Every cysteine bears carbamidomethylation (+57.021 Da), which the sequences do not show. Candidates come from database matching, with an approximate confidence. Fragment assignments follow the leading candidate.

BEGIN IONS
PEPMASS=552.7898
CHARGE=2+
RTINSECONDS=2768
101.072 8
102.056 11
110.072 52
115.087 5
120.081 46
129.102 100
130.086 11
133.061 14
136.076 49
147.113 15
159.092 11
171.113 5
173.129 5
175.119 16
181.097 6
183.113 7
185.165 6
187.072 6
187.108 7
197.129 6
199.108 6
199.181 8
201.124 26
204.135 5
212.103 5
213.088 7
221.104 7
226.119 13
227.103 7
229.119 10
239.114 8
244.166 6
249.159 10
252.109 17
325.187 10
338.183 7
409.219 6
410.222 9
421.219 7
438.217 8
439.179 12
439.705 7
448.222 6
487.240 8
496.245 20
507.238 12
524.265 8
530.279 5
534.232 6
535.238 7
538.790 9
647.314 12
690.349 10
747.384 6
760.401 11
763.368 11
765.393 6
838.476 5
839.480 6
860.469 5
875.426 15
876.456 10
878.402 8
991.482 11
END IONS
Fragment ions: 120.08 [imm F], 129.10 [y1-H2O], 130.09 [y1-NH3], 147.11 [y1], 201.12 [a2], 229.12 [b2], 438.22 [b7^2], 534.23 [int FRDD], 760.40 [b6], 763.37 [y6], 875.43 [b7], 876.46 [y7]
What it could be:
#1 DLLFRDDT[-18.0106]K (favoured, 65%)

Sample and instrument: The study's record names Homo sapiens and Mycobacterium tuberculosis H37Rv. Experimental condition: material: exhaled breath condensate; extract: total protein, trypsin digest. Protease used: trypsin. MS used: Q Exactive HF-X.